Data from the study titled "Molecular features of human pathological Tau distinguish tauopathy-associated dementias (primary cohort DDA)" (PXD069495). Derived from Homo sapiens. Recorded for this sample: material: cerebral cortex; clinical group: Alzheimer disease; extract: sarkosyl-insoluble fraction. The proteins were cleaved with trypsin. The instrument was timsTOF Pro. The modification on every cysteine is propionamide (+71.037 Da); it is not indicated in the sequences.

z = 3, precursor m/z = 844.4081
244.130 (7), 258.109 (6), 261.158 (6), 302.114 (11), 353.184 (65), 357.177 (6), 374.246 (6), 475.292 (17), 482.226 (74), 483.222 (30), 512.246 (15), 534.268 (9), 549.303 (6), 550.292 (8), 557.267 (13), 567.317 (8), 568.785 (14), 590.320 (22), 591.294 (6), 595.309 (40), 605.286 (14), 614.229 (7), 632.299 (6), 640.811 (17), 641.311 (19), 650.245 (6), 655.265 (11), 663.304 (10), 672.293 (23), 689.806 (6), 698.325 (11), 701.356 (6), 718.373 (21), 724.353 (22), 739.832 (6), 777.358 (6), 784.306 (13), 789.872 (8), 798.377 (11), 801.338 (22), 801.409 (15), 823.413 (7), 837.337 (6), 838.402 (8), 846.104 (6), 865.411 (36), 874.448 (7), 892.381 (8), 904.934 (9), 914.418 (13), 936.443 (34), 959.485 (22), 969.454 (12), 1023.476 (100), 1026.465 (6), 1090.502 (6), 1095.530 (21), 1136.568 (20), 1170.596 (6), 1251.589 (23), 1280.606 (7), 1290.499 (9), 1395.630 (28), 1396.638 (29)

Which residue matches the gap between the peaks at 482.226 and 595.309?
Measured gap 113.083 versus residue mass 113.084: a match to leucine or isoleucine (L/I).

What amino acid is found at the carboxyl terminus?
Lysine (K)

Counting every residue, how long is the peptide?
Number of residues: 22.

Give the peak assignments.
261.158 [y2 +NK], 374.246 [y3 +I], 475.292 [y4 +T], 590.320 [y5 +D], 718.373 [y6 +Q], 865.411 [y7 +M(ox)], 936.443 [y8 +A], 1023.476 [y9 +S], 512.246 [y9^2+], 1136.568 [y10 +I], 568.785 [y10^2+], 1251.589 [y11 +D], 353.184 [b3 +(pyro)-QLQ], 482.226 [b4 +E], 595.309 [b5 +L], 724.353 [b6 +E], 1095.530 [b9 +DKQ], 605.286 [b10^2+ +N], 1280.606 [b11 +A], 640.811 [b11^2+], 1395.630 [b12 +D], 698.325 [b12^2+], 798.377 [b14^2+ +IS], 244.130 [y2-17], 701.356 [y6-17], 801.409 [y7-64], 959.485 [y9-64], 632.299 [b11-17^2+], 689.806 [b12-17^2+], 789.872 [b14-17^2+], 567.317 [a5], 838.402 [prec-18^3+], 258.109 [int QE], 641.311 [b11^2+ M+1], 1396.638 [b12 M+1]

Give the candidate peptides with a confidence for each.
(pyro)-QLQELEDKQNADISAM(ox)QDTINK, 99%

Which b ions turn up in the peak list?
b3, b4, b5, b6, b9, b10, b11, b12 and b14.

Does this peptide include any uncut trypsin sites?
Total missed: 1 (after K8).